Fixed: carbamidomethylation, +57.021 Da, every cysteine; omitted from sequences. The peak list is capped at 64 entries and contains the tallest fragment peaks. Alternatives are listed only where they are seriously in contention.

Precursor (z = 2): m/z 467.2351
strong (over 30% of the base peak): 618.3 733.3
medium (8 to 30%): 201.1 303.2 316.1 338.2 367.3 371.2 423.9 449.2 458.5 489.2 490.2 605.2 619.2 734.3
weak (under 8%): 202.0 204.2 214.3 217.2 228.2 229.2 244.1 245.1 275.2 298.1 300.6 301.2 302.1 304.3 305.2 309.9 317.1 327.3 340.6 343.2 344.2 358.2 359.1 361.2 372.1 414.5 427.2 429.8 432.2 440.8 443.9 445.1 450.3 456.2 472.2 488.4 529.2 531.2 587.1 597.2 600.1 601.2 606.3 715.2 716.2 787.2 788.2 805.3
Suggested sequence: SLDEGERK, probability 99%
PTMs: none
Molecular formula: C37H64N12O16
Theoretical neutral mass: 932.4563 Da
Error: -0.7 ppm
Intensity explained: 64%
Cleavages seen: 6 of 7
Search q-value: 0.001
Precursor neutral mass: 932.456 Da
Identified fragments: 303.2 y2; 432.2 y3; 489.2 y4; 245.1 y4^2+; 618.3 y5; 733.3 y6; 367.3 y6^2+; 423.9 y7^2+; 201.1 b2; 316.1 b3; 472.2 y4-NH3; 715.2 y6-H2O; 298.1 b3-H2O; 427.2 b4-H2O; 458.5 precursor-H2O^2+; 490.2 y4 iso1; 619.2 y5 iso1; 734.3 y6 iso1

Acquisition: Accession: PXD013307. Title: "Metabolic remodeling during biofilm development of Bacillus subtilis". Material from Bacillus subtilis subsp. subtilis NCIB 3610 = ATCC 6051 = DSM 10 was analysed. Sample details: strain: NCIB 3610; material: pellicle biofilm cells; time: 32 h. Digested with trypsin. Fragmentation: HCD. Fragment masses are of low resolution, good to about 0.5 m/z.